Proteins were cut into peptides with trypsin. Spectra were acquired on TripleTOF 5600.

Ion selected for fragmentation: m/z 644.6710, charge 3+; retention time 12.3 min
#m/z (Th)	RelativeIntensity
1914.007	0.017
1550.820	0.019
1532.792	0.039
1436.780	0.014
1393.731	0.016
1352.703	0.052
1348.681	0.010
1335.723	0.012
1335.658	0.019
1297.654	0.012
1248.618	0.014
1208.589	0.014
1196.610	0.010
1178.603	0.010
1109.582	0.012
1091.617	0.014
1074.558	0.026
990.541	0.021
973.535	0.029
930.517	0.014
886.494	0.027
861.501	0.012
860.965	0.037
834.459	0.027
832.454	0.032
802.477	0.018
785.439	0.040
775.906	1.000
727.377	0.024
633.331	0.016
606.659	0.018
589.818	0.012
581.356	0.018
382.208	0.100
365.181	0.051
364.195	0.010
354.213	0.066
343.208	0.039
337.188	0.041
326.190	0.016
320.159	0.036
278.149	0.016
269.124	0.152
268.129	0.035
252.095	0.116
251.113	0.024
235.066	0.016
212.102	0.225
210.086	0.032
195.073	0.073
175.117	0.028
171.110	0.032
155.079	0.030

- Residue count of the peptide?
  Peptide length = 19 residues.

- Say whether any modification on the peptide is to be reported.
  No modifications to list.

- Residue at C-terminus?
  R, that is, arginine.

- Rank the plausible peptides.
  NPGIPTSSSTSTGFVRPAR
Posterior probability: 99%

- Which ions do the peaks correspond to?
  {"775.906": "y15^2+", "212.102": "b2", "269.124": "b3", "252.095": "b3-17", "382.208": "b4", "195.073": "b2-17", "354.213": "a4", "1352.703": "y13", "365.181": "b4-17", "785.439": "y7-17", "1532.792": "y15-18", "343.208": "y3", "860.965": "y17^2+", "832.454": "y16^2+", "973.535": "y9-17", "175.117": "y1", "886.494": "y8-17", "1074.558": "y10-17", "251.113": "b3-18", "727.377": "y14^2+", "990.541": "y9", "1550.820": "y15", "1335.658": "y13-17", "581.356": "y5-17", "606.659": "y18^3+", "802.477": "y7", "633.331": "y12^2+", "1248.618": "y12-17", "1091.617": "y10", "589.818": "y11^2+", "364.195": "b4-18"}